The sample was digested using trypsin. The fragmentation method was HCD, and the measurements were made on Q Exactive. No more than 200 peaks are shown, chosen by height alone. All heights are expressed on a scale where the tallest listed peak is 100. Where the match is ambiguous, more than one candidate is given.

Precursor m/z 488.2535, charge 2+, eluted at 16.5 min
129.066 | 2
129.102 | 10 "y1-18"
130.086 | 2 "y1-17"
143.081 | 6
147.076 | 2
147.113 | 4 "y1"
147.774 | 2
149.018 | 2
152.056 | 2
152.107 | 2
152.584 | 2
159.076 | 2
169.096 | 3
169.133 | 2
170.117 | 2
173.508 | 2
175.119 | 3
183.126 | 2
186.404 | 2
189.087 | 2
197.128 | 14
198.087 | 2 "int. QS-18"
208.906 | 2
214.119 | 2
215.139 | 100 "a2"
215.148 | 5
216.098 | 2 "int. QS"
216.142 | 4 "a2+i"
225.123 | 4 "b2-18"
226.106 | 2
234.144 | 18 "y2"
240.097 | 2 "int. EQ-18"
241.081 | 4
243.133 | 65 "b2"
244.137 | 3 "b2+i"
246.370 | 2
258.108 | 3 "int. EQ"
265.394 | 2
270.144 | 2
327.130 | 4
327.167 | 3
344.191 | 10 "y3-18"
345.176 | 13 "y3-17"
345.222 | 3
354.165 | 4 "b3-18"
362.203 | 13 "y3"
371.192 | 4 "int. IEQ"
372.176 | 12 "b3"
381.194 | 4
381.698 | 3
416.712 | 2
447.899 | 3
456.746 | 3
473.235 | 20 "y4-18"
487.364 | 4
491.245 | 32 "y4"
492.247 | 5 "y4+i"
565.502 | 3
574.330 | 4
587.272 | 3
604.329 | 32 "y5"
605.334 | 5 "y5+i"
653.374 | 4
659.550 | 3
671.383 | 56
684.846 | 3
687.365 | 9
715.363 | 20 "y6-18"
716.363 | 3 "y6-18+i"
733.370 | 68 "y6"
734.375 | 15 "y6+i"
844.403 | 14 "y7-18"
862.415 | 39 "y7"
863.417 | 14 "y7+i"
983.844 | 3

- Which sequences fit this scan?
  LEEIEQSK (confidence 99%)